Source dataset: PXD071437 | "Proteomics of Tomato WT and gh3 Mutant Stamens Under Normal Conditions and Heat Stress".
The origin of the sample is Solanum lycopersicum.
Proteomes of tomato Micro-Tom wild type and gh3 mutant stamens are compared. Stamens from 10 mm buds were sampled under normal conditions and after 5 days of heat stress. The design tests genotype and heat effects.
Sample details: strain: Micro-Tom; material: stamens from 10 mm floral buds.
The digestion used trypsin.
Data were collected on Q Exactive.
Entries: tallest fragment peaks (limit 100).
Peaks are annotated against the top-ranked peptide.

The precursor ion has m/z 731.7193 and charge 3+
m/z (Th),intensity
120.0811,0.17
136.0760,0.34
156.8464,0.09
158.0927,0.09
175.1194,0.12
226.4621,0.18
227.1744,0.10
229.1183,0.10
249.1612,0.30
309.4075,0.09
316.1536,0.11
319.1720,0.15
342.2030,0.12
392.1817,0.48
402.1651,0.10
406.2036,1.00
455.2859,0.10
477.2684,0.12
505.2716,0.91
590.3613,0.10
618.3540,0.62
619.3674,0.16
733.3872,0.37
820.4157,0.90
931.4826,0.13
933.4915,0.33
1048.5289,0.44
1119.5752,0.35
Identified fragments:
* 136.0760 = immonium Y
* 158.0927 = y1-NH3+
* 175.1194 = y1+
* 227.1744 = int. LL
* 229.1183 = int. DL
* 249.1612 = a2+
* 316.1536 = int. DLS
* 319.1720 = y3+
* 342.2030 = int. DLL
* 392.1817 = b3+
* 402.1651 = int. NTAD
* 406.2036 = y4+
* 455.2859 = int. DLLL
* 477.2684 = a4+
* 505.2716 = b4+
* 618.3540 = b5+
* 733.3872 = y7+
* 820.4157 = y8+
* 933.4915 = y9+
* 1048.5289 = y10+
* 1119.5752 = y11+
Proposed sequence: LYDLLLQNTADLSDLVSSGR (99%)
PTMs: none | Elemental formula: C95H157N25O34 | Intensity explained: 89% | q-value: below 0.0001 | Precursor neutral mass: 2192.136 Da | Stretches of unproven order: L1-D3, L6-T9, D14-V16, S18-G19